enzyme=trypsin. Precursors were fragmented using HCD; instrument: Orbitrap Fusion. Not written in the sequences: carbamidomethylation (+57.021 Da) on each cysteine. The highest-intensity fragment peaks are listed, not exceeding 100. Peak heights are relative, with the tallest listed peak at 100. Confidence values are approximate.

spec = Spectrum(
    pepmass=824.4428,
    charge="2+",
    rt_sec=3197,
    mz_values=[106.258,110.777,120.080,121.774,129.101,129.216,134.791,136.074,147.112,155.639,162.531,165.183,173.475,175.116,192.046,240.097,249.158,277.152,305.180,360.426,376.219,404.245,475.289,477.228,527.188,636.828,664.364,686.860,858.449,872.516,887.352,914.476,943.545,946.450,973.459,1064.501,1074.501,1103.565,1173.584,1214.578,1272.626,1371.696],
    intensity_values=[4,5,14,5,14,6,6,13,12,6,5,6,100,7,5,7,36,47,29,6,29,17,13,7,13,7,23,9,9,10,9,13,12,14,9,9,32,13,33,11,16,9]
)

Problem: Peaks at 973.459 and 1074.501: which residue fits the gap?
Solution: Observed 101.042, residue mass 101.048, matched to threonine (T).

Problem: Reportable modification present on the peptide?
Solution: No.

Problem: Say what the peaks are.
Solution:
y1 +K 147.11
y6 664.36
y8 +GH 858.45
y9 +D 973.46
y10 +T 1074.50
y11 +V 1173.58
y12²⁺ +V 636.83
y13 +V 1371.70
b2 +YI 277.15
b3 +V 376.22
b4 +V 475.29
y1-H2O 129.10
a2 249.16
imm(Y) 136.07

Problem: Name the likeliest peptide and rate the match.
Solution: YIVVVTDGHPVTGYK, 0.99

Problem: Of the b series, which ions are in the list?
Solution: b2, b3 and b4.

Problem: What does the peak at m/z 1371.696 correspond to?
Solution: m/z 1371.696 represents y13, namely the last 13 residues (VVVTDGHPVTGYK), charge 1+.